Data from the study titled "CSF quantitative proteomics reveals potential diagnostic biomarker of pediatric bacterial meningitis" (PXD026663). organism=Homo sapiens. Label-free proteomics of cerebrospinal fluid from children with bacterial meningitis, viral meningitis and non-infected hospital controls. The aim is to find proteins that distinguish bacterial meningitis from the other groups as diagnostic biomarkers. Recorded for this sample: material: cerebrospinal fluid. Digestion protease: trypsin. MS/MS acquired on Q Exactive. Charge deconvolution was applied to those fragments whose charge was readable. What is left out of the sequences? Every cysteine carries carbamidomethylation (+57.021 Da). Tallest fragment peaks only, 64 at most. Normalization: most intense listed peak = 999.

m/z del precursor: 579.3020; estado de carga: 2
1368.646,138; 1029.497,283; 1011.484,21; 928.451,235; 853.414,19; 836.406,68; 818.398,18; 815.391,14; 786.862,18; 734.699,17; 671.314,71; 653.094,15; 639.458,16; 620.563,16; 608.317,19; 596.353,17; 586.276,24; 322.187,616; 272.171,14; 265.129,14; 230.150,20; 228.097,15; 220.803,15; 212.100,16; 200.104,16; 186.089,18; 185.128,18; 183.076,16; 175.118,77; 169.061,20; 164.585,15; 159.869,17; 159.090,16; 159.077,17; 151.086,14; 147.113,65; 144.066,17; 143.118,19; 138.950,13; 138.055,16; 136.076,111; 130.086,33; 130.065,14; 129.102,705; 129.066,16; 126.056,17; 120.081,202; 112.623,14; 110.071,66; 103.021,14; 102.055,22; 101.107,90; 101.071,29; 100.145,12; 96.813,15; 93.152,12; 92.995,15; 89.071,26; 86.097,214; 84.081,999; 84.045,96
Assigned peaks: y1 +R 175.12; y2 +F 322.19; y5 +SFD 671.31; y8 +GSI 928.45; y9 +T 1029.50; b2 +KT 230.15; b8 836.41; y7-18 853.41; y9-18 1011.48; b8-18 818.40; a1 101.11; int(TG) 159.08; imm(K-17) 84.08; imm(L/I) 86.10; imm(F) 120.08
Ranking:
- KTGSISFDFR [near certain, 99%]
Modified residues: none
Elemental formula: C52H80N14O16
Calculated monoisotopic mass: 1156.5877 Da
Matched intensity: 61%
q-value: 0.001
Protein match: Neurexin-1 (NRXN1, Q9ULB1)
Location: 500-509
Taxon: Homo sapiens